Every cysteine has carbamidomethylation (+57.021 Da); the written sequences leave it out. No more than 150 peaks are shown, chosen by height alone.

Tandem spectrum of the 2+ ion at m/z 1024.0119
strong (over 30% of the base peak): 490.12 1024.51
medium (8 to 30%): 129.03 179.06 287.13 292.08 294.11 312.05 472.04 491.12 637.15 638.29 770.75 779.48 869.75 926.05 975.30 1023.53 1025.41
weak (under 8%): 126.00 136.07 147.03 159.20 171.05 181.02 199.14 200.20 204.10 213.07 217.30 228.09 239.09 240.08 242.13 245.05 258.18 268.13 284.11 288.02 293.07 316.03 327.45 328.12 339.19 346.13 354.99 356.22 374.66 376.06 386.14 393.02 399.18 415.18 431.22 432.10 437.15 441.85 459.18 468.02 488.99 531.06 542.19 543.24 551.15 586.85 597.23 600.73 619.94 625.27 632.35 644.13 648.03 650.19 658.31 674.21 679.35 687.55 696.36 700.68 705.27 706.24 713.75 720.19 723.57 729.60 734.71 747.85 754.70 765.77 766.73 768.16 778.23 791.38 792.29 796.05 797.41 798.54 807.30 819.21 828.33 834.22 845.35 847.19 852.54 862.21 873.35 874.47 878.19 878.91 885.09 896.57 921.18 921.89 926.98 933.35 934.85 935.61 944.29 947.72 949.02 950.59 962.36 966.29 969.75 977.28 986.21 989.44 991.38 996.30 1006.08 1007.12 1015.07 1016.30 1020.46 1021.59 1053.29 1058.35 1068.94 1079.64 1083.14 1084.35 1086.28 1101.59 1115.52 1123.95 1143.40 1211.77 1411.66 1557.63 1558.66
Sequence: SAQKPLKVDDEAQFPTLC [99%]
Modified residues: only the fixed ones; Molecular formula: C89H143N23O30S; Calculated monoisotopic mass: 2046.0092 Da; Cleavages seen: 9 of 17
What each peak is:
* 179.06 = y1
* 292.08 = y2
* 393.02 = y3
* 490.12 = y4
* 637.15 = y5
* 287.13 = b3
* 415.18 = b4
* 625.27 = b6
* 852.54 = b8
* 1557.63 = b14
* 779.48 = b14^2
* 472.04 = y4-H2O
* 491.12 = y4 iso1
* 638.29 = y5 iso1

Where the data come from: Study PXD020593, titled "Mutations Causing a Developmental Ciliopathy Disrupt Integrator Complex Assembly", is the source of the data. The study covers Drosophila melanogaster and Homo sapiens. Sample conditions: strain: S2. Peptides were produced with trypsin as the protease. The peptides were measured on Orbitrap Fusion. Expect fragment mass errors of up to 0.5 m/z.